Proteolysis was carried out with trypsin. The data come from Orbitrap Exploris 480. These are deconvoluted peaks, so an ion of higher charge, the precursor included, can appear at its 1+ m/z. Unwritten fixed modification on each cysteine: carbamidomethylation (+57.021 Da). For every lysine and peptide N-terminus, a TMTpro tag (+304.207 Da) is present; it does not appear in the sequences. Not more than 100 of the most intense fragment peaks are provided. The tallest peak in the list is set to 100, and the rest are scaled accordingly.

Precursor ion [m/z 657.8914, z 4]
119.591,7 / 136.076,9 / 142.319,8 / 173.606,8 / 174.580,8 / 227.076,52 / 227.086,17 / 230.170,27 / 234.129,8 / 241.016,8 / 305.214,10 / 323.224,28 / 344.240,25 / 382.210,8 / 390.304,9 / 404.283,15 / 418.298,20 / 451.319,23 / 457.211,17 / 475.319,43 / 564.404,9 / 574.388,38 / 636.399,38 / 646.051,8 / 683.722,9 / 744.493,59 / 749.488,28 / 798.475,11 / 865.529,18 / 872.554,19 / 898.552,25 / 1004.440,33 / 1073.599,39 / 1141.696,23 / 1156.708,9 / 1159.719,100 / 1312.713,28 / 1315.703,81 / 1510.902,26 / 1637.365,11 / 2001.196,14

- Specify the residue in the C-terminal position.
  That is lysine (K).

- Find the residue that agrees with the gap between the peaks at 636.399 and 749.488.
  Peak-to-peak difference 113.089; matches leucine or isoleucine (L/I), residue mass 113.084.

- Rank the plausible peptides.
  VAVLGAGVM[+15.9949]GAQIAAHLINAK (prob. 99%)

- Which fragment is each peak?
  305.214 tag ion, 404.283 b1, 451.319 y1, 475.319 b2, 574.388 b3, 636.399 y3, 744.493 b5, 749.488 y4, 872.554 b7, 1141.696 y8, 1510.902 y12

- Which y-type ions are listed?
  y1, y3, y4, y8 and y12.

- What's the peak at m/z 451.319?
  The peak at m/z 451.319 is the ion y1, which here means the last residue (K), charge 1+.

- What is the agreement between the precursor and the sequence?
  The expected m/z is 657.8933, making the error -2.9 ppm.